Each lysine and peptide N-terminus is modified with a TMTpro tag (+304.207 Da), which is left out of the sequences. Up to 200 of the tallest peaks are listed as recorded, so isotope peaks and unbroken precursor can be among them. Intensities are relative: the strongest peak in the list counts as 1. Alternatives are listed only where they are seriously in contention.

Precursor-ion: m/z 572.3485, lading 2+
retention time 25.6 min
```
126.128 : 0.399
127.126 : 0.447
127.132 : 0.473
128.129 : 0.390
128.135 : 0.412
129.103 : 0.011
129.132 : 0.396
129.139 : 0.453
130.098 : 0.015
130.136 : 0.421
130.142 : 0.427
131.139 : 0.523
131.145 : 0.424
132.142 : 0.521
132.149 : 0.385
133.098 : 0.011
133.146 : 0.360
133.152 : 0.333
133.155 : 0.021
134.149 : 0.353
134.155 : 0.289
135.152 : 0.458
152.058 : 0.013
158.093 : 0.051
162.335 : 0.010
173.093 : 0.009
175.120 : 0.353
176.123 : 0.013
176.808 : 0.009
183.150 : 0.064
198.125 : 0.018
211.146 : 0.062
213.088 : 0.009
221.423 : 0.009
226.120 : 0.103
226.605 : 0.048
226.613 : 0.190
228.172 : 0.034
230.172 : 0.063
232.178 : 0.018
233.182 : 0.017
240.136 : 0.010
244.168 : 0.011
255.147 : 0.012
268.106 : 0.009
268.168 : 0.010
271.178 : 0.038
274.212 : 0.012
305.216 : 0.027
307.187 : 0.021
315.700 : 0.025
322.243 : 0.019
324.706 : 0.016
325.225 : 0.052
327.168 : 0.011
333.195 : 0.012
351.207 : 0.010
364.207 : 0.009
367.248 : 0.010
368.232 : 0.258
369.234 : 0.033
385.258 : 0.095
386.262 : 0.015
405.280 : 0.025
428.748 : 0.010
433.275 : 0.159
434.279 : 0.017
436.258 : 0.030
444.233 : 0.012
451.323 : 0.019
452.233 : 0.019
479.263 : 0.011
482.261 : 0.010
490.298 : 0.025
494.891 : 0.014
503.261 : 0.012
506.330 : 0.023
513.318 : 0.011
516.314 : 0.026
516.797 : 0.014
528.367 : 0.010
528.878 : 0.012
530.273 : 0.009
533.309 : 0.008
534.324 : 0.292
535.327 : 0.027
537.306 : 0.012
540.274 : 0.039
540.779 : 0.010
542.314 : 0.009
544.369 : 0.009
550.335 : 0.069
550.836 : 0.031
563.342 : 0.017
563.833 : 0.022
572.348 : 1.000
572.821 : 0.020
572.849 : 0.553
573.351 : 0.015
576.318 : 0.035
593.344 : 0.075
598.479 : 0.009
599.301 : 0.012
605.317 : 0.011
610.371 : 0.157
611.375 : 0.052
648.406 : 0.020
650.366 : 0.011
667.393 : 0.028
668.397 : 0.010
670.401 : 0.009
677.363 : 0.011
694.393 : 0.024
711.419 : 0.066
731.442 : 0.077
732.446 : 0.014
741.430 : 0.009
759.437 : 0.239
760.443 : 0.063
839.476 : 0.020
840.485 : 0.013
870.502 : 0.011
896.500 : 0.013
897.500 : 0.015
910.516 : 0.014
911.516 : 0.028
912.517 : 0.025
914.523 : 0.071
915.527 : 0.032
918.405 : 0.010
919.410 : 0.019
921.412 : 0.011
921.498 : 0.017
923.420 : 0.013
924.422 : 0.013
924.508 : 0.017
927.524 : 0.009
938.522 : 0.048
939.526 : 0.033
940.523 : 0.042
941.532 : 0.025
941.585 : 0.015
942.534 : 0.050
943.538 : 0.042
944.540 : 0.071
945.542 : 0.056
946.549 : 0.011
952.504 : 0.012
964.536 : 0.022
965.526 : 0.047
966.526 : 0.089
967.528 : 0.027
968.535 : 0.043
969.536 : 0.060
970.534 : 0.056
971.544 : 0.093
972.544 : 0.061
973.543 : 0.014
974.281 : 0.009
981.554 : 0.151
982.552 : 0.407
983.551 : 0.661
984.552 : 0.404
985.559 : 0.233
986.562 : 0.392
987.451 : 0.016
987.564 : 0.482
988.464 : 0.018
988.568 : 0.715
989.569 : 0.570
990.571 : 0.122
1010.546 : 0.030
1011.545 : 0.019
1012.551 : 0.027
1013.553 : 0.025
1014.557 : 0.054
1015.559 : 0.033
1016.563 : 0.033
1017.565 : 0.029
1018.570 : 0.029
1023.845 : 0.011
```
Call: QTPQPLR
Estimated confidence: 99%
Lower-ranked matches: n/a
Elemental formula: C44[13C]7H87N13[15N]2O14; Error: +8.0 ppm; Bonds covered: 5 of 6; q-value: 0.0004; Measured neutral mass: 1142.682 Da; Stretches of unproven order: P5-L6
Peak annotations: prec 2+ at 572.35, prec 2+ M+1 at 572.85, reporter at 131.14, reporter at 132.14, reporter at 127.13, reporter at 135.15, reporter at 129.14, reporter at 127.13, reporter at 130.14, reporter at 131.15, reporter at 130.14, reporter at 128.14, reporter at 126.13, reporter at 129.13, reporter at 128.13, reporter at 132.15, reporter at 133.15, reporter at 134.15, y1 at 175.12, reporter at 133.15, b2 at 534.32, reporter at 134.16, y3-NH3 at 368.23, b4 at 759.44, b1 at 433.28, y5 at 610.37, y3 at 385.26, a4 at 731.44, y5-NH3 at 593.34, y6 at 711.42, b4 M+1 at 760.44, y5 M+1 at 611.38, y1-NH3 at 158.09, y2-NH3 at 271.18, y3-NH3 M+1 at 369.23, int PQPL at 436.26, b2 M+1 at 535.33, intact tag at 305.22, b2-H2O at 516.31, a1 at 405.28, y6-NH3 at 694.39, a2 at 506.33, prec-NH3 2+ at 563.83, reporter at 133.16, prec-H2O 2+ at 563.34, b1 M+1 at 434.28, y3 M+1 at 386.26, prec 2+ M+2 at 573.35, a4 M+1 at 732.45, y1 M+1 at 176.12, y4 at 513.32, int TPQ at 327.17, y3-H2O at 367.25, b4-H2O at 741.43

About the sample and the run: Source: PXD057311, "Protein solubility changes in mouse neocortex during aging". The sample was taken from Mus musculus. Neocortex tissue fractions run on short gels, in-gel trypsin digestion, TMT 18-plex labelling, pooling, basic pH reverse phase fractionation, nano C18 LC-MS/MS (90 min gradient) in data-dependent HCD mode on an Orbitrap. Sample conditions: run type: fraction series; material: neocortex; fraction: basic pH fraction 54. Proteolysis was carried out with trypsin. The fragmentation method was HCD, and the measurements were made on Orbitrap Exploris 480.